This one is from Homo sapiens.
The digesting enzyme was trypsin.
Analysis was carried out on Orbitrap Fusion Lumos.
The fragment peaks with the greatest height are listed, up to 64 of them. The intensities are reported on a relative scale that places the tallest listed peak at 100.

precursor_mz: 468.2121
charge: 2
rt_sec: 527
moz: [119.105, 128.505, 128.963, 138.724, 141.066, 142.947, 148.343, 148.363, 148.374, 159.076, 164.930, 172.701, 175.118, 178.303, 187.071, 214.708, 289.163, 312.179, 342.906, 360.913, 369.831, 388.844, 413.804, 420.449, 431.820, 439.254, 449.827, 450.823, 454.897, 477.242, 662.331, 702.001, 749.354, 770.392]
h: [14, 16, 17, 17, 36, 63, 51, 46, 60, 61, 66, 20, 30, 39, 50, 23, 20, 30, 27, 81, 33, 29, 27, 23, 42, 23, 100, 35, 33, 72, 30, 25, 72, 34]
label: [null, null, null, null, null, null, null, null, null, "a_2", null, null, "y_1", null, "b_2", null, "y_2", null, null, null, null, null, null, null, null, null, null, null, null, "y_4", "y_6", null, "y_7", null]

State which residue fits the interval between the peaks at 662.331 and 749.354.
The interval measures 87.023 and matches serine (S), residue mass 87.032.

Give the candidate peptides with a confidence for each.
GESGQSTNR 99%